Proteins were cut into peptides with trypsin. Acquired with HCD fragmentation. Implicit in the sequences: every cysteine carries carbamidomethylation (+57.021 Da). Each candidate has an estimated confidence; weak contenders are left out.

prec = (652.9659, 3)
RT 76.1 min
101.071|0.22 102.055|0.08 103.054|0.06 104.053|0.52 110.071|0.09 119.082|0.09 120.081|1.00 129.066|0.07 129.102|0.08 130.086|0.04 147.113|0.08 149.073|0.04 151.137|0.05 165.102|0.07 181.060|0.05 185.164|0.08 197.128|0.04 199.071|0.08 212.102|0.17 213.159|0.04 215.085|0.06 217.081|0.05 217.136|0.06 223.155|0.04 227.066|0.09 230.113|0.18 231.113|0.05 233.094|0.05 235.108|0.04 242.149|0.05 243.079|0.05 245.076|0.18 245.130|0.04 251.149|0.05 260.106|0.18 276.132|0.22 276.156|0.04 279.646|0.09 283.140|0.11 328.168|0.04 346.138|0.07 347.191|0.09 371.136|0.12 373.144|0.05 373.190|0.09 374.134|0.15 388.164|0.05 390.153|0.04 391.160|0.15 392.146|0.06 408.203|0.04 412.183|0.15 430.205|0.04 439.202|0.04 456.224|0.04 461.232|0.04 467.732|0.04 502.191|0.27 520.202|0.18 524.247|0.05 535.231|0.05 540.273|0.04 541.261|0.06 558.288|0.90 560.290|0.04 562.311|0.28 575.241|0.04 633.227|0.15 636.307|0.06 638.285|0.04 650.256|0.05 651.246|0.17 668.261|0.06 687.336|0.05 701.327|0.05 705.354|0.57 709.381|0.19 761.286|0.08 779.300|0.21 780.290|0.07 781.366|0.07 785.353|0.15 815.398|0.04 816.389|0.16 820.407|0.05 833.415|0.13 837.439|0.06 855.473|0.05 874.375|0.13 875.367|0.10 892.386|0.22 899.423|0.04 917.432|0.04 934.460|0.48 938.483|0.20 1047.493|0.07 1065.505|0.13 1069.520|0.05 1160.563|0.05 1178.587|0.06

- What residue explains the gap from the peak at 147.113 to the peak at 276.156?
  The gap equals 129.043 and corresponds to glutamate (E), which has a residue mass of 129.043.

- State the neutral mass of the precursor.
  In daltons, 1955.876, from (m/z − 1.00728) × 3.

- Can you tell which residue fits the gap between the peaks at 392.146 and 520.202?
  The residue mass of glutamine (Q) is 128.059, which matches the gap of 128.056.

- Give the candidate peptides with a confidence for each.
  EDFQMQLMTQFPNAEK
How sure: firm
Other possibilities: none

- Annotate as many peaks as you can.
  147.113	y1
276.156	y2
347.191	y3
461.232	y4
558.288	y5
279.646	y5++
705.354	y6
833.415	y7
934.460	y8
467.732	y8++
1065.505	y9
1178.587	y10
245.076	b2
392.146	b3
520.202	b4
651.246	b5
779.300	b6
892.386	b7
129.102	y1-H2O
130.086	y1-NH3
540.273	y5-H2O
541.261	y5-NH3
687.336	y6-H2O
815.398	y7-H2O
816.389	y7-NH3
408.203	y7-H2O++
917.432	y8-NH3
1047.493	y9-H2O
524.247	y9-H2O++
1160.563	y10-H2O
227.066	b2-H2O
374.134	b3-H2O
502.191	b4-H2O
633.227	b5-H2O
761.286	b6-H2O
874.375	b7-H2O
875.367	b7-NH3
102.055	a1
217.081	a2
212.102	int(PN)
215.085	int(MT-H2O)
217.136	int(LM-CO)
230.113	int(TQ)
233.094	int(MT)
242.149	int(QL)
245.130	int(LM)
260.106	int(QM)
276.132	int(FQ)
283.140	int(PNA)
373.190	int(MQL)
388.164	int(QMQ)
391.160	int(DFQ)
412.183	int(PNAE)
430.205	int(FPNA)
535.231	int(FQMQ)
101.071	immonium Q
104.053	immonium M
120.081	immonium F